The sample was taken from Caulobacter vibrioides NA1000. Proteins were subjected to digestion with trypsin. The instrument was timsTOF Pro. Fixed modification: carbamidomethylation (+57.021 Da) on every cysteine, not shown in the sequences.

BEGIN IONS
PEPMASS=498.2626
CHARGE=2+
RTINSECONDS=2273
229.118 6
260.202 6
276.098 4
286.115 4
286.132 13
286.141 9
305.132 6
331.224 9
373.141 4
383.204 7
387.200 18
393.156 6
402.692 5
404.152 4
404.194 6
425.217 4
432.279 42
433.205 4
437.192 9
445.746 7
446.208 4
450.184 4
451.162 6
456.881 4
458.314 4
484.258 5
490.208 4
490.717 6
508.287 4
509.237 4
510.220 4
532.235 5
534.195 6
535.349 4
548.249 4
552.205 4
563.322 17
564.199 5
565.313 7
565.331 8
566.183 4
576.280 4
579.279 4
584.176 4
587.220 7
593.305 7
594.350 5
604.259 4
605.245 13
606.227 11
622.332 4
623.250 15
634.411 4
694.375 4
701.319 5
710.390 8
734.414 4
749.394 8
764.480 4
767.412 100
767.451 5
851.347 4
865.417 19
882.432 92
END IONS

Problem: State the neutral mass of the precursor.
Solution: 994.511 Da, where the mass equals 2 times (m/z − 1.00728).

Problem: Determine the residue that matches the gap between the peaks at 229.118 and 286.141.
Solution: The spacing of 57.023 matches glycine (G), whose residue mass is 57.021.

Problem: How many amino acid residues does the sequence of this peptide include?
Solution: 9 amino acid residues.

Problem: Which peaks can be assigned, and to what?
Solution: 767.412 is y7+ | 882.432 is y8+ | 432.279 is y4+ | 865.417 is y8-NH3+ | 563.322 is y5+ | 286.141 is b3+ | 710.390 is y6+ | 749.394 is y7-H2O+ | 451.162 is internal-DGFM | 260.202 is y2+ | 229.118 is b2+ | 433.205 is b4+

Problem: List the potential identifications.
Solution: LDGFMTALK
Confidence: firm, 99%